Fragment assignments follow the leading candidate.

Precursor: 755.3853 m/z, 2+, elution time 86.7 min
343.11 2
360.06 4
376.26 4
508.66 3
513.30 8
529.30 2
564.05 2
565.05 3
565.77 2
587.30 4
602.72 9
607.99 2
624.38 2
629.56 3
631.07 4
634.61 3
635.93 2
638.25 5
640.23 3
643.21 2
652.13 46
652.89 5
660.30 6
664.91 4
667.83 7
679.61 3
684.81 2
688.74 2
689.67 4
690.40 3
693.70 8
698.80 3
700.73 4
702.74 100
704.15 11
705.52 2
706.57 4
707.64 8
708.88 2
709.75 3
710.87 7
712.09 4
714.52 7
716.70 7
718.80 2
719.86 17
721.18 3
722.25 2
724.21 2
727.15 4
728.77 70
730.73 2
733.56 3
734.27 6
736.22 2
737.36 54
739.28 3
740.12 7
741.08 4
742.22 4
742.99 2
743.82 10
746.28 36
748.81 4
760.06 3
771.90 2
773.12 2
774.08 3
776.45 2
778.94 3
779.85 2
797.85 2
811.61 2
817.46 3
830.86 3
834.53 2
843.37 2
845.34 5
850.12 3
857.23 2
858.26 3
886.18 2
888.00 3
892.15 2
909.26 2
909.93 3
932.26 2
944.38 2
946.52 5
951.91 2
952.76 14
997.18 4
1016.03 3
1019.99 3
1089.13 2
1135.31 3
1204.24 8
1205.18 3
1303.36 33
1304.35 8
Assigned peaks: y8 850.12, y9 997.18, b1 343.11, b3 513.30, b4 660.30, b6 845.34, b10 1303.36, precursor-H2O++ 746.28, b10 M+1 1304.35
Best match: (tmt)-IGIFGQDEDVTS [75%]

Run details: The sample was sourced from Mus musculus. Digestion: trypsin. Note that fragmentation was by CID. Fragment masses are of low resolution, good to about 0.5 m/z.